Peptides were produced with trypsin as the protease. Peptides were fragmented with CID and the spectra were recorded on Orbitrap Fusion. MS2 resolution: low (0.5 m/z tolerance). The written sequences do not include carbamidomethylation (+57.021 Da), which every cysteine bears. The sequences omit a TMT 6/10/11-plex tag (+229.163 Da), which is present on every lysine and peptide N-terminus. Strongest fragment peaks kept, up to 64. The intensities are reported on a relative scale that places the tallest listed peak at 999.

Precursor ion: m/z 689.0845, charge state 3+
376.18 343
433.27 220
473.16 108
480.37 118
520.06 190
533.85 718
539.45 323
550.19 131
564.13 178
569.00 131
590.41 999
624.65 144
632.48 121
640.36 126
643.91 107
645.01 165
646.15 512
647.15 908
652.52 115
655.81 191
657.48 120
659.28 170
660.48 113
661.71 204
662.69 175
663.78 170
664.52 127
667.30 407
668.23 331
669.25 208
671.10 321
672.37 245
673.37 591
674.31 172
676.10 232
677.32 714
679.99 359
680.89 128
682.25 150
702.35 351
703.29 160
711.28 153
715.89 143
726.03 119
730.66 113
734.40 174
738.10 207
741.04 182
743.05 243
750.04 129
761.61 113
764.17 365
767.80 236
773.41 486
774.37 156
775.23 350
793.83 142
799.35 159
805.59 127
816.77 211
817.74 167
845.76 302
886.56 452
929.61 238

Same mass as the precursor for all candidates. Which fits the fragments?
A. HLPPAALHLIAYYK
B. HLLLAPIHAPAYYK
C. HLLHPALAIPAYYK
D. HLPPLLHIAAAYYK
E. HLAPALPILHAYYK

Answer: A (HLPPAALHLIAYYK). Count the b and y ions that match: 18 for A, 12 for B, 12 for C, 12 for D and 13 for E.

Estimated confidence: very strong
Annotated peaks:
| m/z | ion |
|---|---|
| 376.18 | y(1) |
| 480.37 | b(2) |
| 533.85 | b(8)²⁺ |
| 539.45 | y(2) |
| 569.00 | y(7)²⁺ |
| 590.41 | b(9)²⁺ |
| 647.15 | b(10)²⁺ |
| 702.35 | y(3) |
| 703.29 | y(3)+i |
| 764.17 | b(12)²⁺ |
| 773.41 | y(4) |
| 774.37 | y(4)+i |
| 793.83 | y(12)²⁺ |
| 845.76 | b(13)²⁺ |
| 886.56 | y(5) |
| 929.61 | b(7) |